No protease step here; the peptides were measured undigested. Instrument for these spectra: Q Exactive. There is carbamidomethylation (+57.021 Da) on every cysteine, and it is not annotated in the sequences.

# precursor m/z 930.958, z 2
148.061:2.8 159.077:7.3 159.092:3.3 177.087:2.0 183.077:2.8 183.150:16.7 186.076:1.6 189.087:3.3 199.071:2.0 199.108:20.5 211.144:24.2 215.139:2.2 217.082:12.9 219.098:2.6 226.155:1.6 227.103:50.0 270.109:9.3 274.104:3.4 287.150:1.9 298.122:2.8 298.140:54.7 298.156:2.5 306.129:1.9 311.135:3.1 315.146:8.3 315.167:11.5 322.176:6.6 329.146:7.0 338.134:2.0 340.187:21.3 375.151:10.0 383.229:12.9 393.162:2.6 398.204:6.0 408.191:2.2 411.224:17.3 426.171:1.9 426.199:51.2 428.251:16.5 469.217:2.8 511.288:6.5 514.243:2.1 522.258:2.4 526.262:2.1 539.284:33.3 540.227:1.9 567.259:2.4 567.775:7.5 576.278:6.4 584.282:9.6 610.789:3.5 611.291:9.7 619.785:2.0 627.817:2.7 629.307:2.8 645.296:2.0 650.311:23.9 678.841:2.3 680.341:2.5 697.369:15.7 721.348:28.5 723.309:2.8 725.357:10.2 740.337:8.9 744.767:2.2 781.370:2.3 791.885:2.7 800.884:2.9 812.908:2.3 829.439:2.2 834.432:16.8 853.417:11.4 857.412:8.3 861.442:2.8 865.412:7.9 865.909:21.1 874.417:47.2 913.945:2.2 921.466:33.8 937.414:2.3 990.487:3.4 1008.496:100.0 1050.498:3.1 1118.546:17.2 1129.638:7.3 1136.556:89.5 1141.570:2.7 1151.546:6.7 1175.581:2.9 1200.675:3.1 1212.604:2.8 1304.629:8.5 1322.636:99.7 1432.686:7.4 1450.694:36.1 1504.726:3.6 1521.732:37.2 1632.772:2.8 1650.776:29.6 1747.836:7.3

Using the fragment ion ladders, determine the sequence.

The precursor, m/z 930.958 with charge state 2+, has neutral mass 1859.901 Da.

We read the y series from the C-terminus, starting from water plus a proton (19.018):
y1 148.061: +129.043 = E
y2 219.098: +71.037 = A
y3 306.129: +87.031 = S
y4 393.162: +87.033 = S
y6 650.311: +257.149 = tentatively E + K, or R + T, order unknown
y7 721.348: +71.037 = A
y8 834.432: +113.084 = L/I
y9 921.466: +87.034 = S
y10 1008.496: +87.030 = S
y11 1136.556: +128.060 = Q
y12 1322.636: +186.080 = W
y13 1450.694: +128.058 = Q
y14 1521.732: +71.038 = A
y15 1650.776: +129.044 = E
y16 1747.836: +97.060 = P
Going from the last y ion to the whole peptide (MH+): 113.07 = L/I

b ions: N-terminus first, starting mass one proton (1.007):
b2 211.144: +210.137 = tentatively L/I + P, order unknown
b3 340.187: +129.043 = E
b4 411.224: +71.037 = A
b5 539.284: +128.060 = Q
b6 725.357: +186.073 = W
b7 853.417: +128.060 = Q

What the steps support is LPEAQWQSSLA{257.149}SSAE; they leave the rest open. Leu and Ile weigh the same, so both are written L.

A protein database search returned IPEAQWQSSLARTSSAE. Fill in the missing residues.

The gap of 257.149 is RT, calculated 257.149.
Calculated mass 1859.901 Da; observed 1859.901 Da.

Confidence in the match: 99%
Peak identities: 148.061 [y1+], 159.077 [int SA], 159.092 [W immonium], 183.150 [a2+], 189.087 [int TS], 199.108 [int PE-CO], 211.144 [b2+], 219.098 [y2+], 227.103 [int PE], 287.150 [int QW-CO], 298.140 [int PEA], 306.129 [y3+], 311.135 [int EAQ-H2O], 315.146 [int QW], 322.176 [b3-H2O+], 329.146 [int EAQ], 340.187 [b3+], 375.151 [y4-H2O+], 383.229 [a4+], 393.162 [y4+], 411.224 [b4+], 426.199 [int PEAQ], 511.288 [a5+], 514.243 [int AQWQ], 522.258 [b5-NH3+], 539.284 [b5+], 650.311 [y6+], 697.369 [a6+], 721.348 [y7+], 725.357 [b6+], 740.337 [int PEAQWQ], 812.908 [b15-H2O++], 834.432 [y8+], 853.417 [b7+], 865.412 [y16-H2O++], 865.909 [y16-NH3++], 874.417 [y16++], 921.466 [y9+], 990.487 [y10-H2O+], 1008.496 [y10+], 1118.546 [y11-H2O+], 1136.556 [y11+], 1304.629 [y12-H2O+], 1322.636 [y12+], 1432.686 [y13-H2O+], 1450.694 [y13+], 1521.732 [y14+], 1632.772 [y15-H2O+], 1650.776 [y15+], 1747.836 [y16+]